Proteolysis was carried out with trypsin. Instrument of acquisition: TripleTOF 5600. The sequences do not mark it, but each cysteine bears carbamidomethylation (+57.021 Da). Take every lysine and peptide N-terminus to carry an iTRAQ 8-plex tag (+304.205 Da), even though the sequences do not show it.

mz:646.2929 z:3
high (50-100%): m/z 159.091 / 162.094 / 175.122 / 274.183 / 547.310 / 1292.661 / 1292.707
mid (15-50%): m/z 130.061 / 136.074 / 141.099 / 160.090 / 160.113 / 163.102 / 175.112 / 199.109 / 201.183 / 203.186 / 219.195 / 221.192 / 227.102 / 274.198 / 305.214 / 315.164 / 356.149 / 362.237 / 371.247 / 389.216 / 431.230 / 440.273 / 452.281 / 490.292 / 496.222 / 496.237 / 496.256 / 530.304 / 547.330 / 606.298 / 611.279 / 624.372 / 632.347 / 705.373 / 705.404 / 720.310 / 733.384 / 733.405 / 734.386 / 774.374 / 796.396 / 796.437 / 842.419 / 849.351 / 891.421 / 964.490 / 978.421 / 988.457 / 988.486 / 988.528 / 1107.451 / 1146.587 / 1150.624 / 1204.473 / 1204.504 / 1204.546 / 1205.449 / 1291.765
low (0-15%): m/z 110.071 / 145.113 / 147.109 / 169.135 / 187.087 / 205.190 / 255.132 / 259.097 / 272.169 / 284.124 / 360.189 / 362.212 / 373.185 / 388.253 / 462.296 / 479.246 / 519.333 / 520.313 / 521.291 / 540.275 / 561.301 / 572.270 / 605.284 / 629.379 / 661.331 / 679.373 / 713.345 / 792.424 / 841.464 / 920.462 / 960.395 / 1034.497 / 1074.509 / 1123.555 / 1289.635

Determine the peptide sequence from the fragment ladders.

A neutral mass of 1935.857 Da follows from the precursor at m/z 646.2929 with charge 3+.

Starting from water plus a proton (19.018), the y series reads from the C-terminus:
y1 175.122: +156.104 = R
y2 274.183: +99.061 = V
y3 389.216: +115.033 = D
y5 605.284: +216.068 = a gap consistent with D + T, or E + S
y6 720.310: +115.026 = D
y7 849.351: +129.041 = E
y9 1107.451: +258.100 = maybe E + E
y10 1204.504: +97.053 = P
From the last y ion to the whole peptide (MH+): 732.36 = a stretch that the mass alone does not identify

The b series goes from the N-terminus, and its starting value is a proton (1.007):
b1 362.237: +361.230 = G with the terminal +304.21
b2 490.292: +128.055 = Q
b3 547.310: +57.018 = G
b4 733.384: +186.074 = W

So far the sequence reads GQGWP<gap 258.100>ED<gap 216.068>DVR, with masses in place of the unread parts.

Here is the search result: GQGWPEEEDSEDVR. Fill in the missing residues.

EE accounts for the 258.100 gap (calc. 258.085).
SE accounts for the 216.068 gap (calc. 216.075).
Peptide mass: 1935.875 Da (calculated).

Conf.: 99%
Explained peaks: 547.310 = b3+ | 159.091 = W immonium | 274.183 = y2+ | 175.122 = y1+ | 1204.504 = y10+ | 362.237 = b1+ | 490.292 = b2+ | 1107.451 = y9+ | 733.384 = b4+ | 720.310 = y6+ | 389.216 = y3+ | 849.351 = y7+ | 462.296 = a2+ | 605.284 = y5+ | 960.395 = y8-H2O+